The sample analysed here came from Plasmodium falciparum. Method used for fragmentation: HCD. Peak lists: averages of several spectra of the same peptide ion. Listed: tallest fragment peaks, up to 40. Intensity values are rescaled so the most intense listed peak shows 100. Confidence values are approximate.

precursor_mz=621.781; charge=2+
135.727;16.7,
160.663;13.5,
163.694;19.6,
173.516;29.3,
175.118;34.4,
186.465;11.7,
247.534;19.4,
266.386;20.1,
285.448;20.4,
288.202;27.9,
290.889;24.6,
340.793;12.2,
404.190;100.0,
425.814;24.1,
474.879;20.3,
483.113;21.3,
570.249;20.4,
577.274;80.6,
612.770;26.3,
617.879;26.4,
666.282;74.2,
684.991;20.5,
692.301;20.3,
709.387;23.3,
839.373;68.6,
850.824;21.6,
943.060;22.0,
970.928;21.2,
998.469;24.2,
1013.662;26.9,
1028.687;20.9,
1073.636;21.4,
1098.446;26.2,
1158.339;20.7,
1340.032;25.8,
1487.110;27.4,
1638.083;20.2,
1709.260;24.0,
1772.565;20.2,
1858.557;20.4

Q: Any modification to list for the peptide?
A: Yes, report an iTRAQ 4-plex tag on the N-terminus and carbamidomethylation on C6.

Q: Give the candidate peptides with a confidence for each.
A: (+144.10)-GSDFDC(+57.02)ELR, near certain

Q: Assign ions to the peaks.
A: 175.118 -> y1 | 288.202 -> y2 | 404.190 -> b3 | 577.274 -> y4 | 612.770 -> parent-H2O++ | 666.282 -> b5 | 692.301 -> y5 | 839.373 -> y6

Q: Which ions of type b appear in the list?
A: b3 and b5.

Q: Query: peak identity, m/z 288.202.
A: m/z 288.202: y2, the last 2 residues (LR), charge 1+.